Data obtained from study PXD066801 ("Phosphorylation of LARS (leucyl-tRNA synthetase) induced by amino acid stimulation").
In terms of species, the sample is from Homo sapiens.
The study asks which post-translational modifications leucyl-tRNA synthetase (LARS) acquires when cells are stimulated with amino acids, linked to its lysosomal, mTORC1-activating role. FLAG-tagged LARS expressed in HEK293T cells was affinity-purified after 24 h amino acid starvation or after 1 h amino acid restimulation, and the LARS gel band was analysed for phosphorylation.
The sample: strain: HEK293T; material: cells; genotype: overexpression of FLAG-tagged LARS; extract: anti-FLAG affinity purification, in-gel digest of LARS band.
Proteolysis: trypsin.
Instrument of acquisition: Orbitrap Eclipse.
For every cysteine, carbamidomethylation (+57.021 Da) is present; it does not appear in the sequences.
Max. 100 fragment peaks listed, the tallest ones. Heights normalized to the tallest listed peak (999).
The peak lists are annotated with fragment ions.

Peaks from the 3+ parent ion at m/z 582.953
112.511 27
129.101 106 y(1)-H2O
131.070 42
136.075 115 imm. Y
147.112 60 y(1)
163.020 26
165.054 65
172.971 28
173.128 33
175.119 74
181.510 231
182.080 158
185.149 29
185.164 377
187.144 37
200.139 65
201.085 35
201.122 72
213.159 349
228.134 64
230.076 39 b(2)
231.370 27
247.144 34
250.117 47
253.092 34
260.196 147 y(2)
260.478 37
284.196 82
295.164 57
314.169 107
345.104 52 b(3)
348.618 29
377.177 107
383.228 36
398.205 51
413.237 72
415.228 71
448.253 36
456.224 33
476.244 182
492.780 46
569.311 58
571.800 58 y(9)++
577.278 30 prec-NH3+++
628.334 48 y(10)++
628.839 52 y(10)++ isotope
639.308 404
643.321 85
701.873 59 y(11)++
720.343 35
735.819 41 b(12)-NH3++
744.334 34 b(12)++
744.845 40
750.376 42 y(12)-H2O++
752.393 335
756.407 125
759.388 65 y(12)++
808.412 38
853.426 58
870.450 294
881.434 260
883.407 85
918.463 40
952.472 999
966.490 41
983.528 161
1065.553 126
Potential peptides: {"DNDFIYHDRVPDLK": "good"}
Modifications: none
Elemental formula: C78H115N21O25
Calculated monoisotopic mass: 1745.8373 Da
Matched intensity: 14%
Protein match: Programmed cell death 6-interacting protein (PDCD6IP, Q8WUM4)
Location: 314-327
Protein's organism: Homo sapiens
Probably co-isolated: VLAELYVSDR (2+), giving 175.119 [y(1)], 213.159 [b(2)], 284.196 [b(3)], 377.177 [y(3)], 413.237 [b(4)], 476.244 [y(4)], 639.308 [y(5)], 752.393 [y(6)], 881.434 [y(7)], 952.472 [y(8)], 1065.553 [y(9)]